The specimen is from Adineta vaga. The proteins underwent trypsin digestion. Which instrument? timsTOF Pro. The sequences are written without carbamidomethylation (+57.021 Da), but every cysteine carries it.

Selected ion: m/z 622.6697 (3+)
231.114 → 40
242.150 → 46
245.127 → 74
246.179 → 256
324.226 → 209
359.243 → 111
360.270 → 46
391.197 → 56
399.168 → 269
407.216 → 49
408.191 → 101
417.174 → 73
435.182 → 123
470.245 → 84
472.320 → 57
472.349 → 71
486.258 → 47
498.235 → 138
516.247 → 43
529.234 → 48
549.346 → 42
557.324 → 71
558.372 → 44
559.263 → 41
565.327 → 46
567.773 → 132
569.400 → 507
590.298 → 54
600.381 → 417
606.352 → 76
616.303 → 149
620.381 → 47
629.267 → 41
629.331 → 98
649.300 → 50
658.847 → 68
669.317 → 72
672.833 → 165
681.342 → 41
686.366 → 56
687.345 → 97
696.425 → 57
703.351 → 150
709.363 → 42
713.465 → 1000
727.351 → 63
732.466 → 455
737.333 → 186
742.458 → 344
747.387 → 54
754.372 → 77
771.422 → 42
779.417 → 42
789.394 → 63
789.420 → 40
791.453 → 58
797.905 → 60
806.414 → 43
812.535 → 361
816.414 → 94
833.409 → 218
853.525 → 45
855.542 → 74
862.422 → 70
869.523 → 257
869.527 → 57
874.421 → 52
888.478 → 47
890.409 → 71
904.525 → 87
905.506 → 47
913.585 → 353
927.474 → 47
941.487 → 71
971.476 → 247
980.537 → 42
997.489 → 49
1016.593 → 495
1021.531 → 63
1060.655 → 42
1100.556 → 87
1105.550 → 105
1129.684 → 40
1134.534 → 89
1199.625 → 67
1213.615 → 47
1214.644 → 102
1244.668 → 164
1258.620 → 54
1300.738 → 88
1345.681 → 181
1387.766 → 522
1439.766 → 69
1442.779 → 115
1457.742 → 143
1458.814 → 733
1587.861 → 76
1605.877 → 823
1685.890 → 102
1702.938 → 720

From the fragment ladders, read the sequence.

The precursor at m/z 622.6697 with charge 3+ has a neutral mass of 1864.987 Da.

y series, read from the C-terminus, starting from water plus a proton (19.018):
y2 246.179: +227.161 = a gap that may be K + V (this step gives no order)
y4 472.349: +226.170 = tentatively L/I + L/I
y5 569.400: +97.051 = P
y6 732.466: +163.066 = Y
y7 869.523: +137.057 = H
y8 1016.593: +147.070 = F
y9 1129.684: +113.091 = L/I
y11 1300.738: +171.054 = a gap that may be G + N (this step gives no order)
y12 1387.766: +87.028 = S
y13 1458.814: +71.048 = A
y14 1605.877: +147.063 = F
y15 1702.938: +97.061 = P
What remains between the final y ion and the whole peptide (MH+)? 163.06 = Y

Beginning at a proton (1.007), read the b ions from the N-terminus:
b 408.191: +407.184 = a gap, left open
b 737.333: +329.142 = a gap, left open
b 997.489: +260.156 = a gap that may be F + L/I (this step gives no order)
b 1134.534: +137.045 = H

What the steps support is YPFAS{171.054}LFHYP{226.170}{227.161}; they leave the rest open. Read L as L or I.

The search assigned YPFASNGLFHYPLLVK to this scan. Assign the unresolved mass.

The gap of 171.054 is NG, calculated 171.064.
The gap of 226.170 is LL, calculated 226.168.
The gap of 227.161 is VK, calculated 227.163.
Peptide mass: 1864.988 Da (calculated).

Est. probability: 99%
Annotation: y2 (246.179), y4 (472.349), y5 (569.400), y6 (732.466), y7 (869.523), y8 (1016.593), y9 (1129.684), y11 (1300.738), y12 (1387.766), y13 (1458.814), y14 (1605.877), y15 (1702.938), b3 (408.191), b7 (737.333), b9 (997.489), b10 (1134.534), b10++ (567.773), b11++ (649.300), b13++ (754.372), y14-H2O (1587.861), y15-NH3 (1685.890), b10-NH3++ (559.263), PF internal (245.127), PLL internal (324.226)